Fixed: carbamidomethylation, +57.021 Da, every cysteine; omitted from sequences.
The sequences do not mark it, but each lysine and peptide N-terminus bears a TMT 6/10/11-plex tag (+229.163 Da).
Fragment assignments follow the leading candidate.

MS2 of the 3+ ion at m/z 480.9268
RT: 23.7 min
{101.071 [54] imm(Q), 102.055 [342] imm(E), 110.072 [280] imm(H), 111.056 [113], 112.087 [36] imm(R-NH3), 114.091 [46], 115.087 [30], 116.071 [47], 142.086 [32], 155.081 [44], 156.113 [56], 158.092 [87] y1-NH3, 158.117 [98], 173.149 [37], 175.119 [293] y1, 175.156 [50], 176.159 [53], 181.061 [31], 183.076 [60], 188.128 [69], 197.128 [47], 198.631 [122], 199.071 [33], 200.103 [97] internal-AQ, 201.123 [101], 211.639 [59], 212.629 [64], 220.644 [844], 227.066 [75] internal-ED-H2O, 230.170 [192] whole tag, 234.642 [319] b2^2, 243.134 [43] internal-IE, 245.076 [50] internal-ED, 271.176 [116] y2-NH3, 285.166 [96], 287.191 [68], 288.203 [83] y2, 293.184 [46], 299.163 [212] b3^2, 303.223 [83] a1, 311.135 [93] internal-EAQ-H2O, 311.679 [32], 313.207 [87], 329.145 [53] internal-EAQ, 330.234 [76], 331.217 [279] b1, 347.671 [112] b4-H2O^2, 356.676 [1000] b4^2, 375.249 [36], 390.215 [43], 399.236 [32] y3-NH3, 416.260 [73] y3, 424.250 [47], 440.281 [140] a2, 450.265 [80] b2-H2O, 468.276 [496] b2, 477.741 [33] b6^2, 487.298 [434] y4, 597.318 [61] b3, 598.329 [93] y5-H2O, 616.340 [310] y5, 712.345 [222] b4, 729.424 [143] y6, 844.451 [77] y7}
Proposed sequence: THEDIEAQIR (0.99)
Formula: C58[13C]4H102N17[15N]O21 | Calculated mass: 1439.7571 Da | Mass error: +1.0 ppm | Explained intensity: 70% | Bond coverage: 9 of 9 | Neutral mass: 1439.759 Da | Residues the ladder does not order: none

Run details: The sample is from Mus musculus. Experimental condition: strain: C57BL/6 background; material: tibialis anterior muscle; health: mixed: healthy and Duchenne muscular dystrophy models; multiplexed genotypes: wild type, mdx, mdx52 (3 mice each); fraction: IEF fraction 58. Digestion enzyme: trypsin. Acquisition details: instrument Q Exactive, fragmentation HCD.